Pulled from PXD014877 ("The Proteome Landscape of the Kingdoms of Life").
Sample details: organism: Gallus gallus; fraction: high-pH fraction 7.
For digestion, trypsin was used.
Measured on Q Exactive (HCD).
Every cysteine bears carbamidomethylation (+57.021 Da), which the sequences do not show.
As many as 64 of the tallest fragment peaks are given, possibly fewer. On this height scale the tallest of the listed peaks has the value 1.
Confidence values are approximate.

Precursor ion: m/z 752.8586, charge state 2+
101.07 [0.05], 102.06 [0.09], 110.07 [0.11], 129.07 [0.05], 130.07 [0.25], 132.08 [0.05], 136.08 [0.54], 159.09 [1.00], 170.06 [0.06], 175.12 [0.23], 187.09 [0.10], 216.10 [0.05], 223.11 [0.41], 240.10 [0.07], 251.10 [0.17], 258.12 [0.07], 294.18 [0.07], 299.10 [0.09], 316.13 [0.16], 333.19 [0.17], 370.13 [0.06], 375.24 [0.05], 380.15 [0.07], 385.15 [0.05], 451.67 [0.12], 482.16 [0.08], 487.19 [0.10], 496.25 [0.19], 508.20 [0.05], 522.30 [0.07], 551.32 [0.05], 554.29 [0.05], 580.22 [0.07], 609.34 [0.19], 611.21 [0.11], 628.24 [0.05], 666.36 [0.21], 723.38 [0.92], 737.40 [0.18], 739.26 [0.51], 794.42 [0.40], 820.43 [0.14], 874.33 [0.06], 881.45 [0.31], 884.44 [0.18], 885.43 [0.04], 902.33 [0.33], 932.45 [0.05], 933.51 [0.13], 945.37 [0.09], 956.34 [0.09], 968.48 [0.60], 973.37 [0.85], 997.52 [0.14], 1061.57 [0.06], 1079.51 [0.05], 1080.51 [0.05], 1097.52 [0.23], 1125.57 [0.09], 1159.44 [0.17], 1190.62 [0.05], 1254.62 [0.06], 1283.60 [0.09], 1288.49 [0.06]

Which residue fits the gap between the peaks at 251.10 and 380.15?
The separation is 129.05, consistent with glutamate (E) at residue mass 129.04.

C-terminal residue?
Arginine [R].

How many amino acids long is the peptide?
12 residues long.

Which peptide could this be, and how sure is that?
1. SYEQLM(+15.99)QLYSAR (99%)

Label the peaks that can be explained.
y1 175.12, y3 333.19, y4 496.25, y5 609.34, y6 737.40, y7 884.44, y8 997.52, y9 1125.57, y10 1254.62, b2 251.10, b3 380.15, b4 508.20, y7-CH4SO 820.43, y8-CH4SO 933.51, y9-CH4SO 1061.57, y9-H2O(2+) 554.29, y10-CH4SO 1190.62, a2 223.11, immonium Q 101.07, immonium E 102.06, immonium Y 136.08

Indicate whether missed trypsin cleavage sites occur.
There are none.

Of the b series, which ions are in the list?
b2, b3 and b4.

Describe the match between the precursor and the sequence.
Against the calculated m/z of 752.8587, the error is -0.1 ppm.

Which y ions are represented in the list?
y1, y3, y4, y5, y6, y7, y8, y9 and y10.